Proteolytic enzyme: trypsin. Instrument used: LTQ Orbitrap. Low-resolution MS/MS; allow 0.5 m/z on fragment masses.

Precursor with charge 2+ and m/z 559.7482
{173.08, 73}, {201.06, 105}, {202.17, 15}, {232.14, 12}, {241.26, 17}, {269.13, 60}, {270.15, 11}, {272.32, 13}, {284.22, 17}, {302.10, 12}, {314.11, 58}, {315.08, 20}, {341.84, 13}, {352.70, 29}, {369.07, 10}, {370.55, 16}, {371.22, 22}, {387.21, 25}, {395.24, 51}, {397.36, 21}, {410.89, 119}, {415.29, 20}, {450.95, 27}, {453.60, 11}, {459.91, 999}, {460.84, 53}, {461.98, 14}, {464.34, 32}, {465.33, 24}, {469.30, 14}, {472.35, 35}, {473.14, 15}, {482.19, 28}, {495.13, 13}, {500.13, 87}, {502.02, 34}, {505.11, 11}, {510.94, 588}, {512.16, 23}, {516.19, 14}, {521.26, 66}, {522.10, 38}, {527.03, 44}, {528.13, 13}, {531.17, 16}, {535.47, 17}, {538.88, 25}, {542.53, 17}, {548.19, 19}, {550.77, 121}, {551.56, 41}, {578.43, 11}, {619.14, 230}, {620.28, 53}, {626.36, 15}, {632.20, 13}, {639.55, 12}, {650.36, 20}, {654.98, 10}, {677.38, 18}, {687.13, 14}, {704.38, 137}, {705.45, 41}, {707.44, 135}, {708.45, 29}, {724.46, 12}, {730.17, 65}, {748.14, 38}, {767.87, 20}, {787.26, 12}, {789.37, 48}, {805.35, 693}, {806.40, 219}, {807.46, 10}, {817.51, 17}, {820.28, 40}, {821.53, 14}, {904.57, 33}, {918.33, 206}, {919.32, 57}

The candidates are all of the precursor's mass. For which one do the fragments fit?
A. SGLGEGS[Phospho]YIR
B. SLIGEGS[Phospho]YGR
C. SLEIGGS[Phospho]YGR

B
For the b and y ions, the match counts are 3 for A, 13 for B and 10 for C.

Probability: 99%
Fragment ions: 173.08 -> a2 | 201.06 -> b2 | 314.11 -> b3 | 371.22 -> b4 | 395.24 -> y3 | 410.89 -> y8-H3PO4^2 | 459.91 -> y8^2 | 482.19 -> b5-H2O | 500.13 -> b5 | 510.94 -> precursor-H3PO4^2 | 521.26 -> y5-H3PO4 | 550.77 -> precursor-H2O^2 | 619.14 -> y5 | 620.28 -> y5 iso1 | 730.17 -> y6-H2O | 748.14 -> y6 | 789.37 -> b8-H3PO4 | 805.35 -> y7 | 806.40 -> y7 iso1 | 820.28 -> y8-H3PO4 | 918.33 -> y8 | 919.32 -> y8 iso1